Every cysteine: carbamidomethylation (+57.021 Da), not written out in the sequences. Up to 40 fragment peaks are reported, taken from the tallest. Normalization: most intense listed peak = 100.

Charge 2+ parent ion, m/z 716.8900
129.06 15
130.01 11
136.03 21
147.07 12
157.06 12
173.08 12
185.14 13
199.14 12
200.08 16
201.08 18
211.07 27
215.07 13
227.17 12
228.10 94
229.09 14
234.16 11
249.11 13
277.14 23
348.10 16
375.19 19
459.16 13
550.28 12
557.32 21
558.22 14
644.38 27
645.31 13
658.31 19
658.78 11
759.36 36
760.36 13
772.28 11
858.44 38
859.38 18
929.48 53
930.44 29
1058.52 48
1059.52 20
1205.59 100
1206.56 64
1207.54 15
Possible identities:
#1 VQFEAVDSPLLSK (prob. 0.99)
PTMs: none
Calculated monoisotopic mass: 1431.7609 Da
Share of listed intensity explained: 72%
Fragment annotation:
- 147.07: y1
- 234.16: y2
- 557.32: y5
- 644.38: y6
- 759.36: y7
- 858.44: y8
- 929.48: y9
- 1058.52: y10
- 1205.59: y11
- 228.10: b2
- 375.19: b3
- 129.06: y1-H2O
- 658.31: y12-H2O(2+)
- 211.07: b2-NH3
- 772.28: b7-NH3
- 200.08: a2
- 645.31: y6 iso1
- 760.36: y7 iso1
- 930.44: y9 iso1
- 1059.52: y10 iso1
- 1206.56: y11 iso1

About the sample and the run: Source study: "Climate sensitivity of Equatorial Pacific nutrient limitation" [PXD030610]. Experimental condition: organism: marine plankton community; material: filtered near-surface seawater particles. For digestion, trypsin was used. Measured on Orbitrap Fusion. Expect fragment mass errors of up to 0.5 m/z.